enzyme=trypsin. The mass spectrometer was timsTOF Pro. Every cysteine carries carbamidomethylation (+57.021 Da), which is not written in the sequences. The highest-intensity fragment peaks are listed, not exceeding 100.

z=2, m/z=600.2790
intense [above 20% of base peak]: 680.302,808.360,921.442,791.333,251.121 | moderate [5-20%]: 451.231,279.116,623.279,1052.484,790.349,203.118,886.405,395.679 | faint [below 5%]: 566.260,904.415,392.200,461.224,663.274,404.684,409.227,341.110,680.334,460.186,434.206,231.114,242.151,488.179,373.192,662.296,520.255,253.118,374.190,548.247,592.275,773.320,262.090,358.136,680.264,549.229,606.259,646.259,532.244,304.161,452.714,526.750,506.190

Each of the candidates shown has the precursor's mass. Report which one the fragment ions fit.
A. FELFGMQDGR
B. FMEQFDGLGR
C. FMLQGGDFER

Option C. The counts of b and y ions that match are 3 for A, 5 for B and 14 for C.

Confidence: confident, 99%
Peak identities:
- 242.15: int. LQ
- 251.12: a(2)
- 279.12: b(2)
- 304.16: y(2)
- 358.14: int. QGGD
- 373.19: int. MLQ
- 374.19: b(3)-H2O
- 392.20: b(3)
- 395.68: y(7)-H2O^2
- 404.68: y(7)^2
- 434.21: y(3)-NH3
- 451.23: y(3)
- 452.71: y(8)-NH3^2
- 461.22: y(8)^2
- 520.26: b(4)
- 526.75: y(9)^2
- 548.25: y(4)-H2O
- 549.23: y(4)-NH3
- 566.26: y(4)
- 606.26: y(5)-NH3
- 623.28: y(5)
- 662.30: y(6)-H2O
- 663.27: y(6)-NH3
- 680.30: y(6)
- 790.35: y(7)-H2O
- 791.33: y(7)-NH3
- 808.36: y(7)
- 904.42: y(8)-NH3
- 921.44: y(8)
- 1052.48: y(9)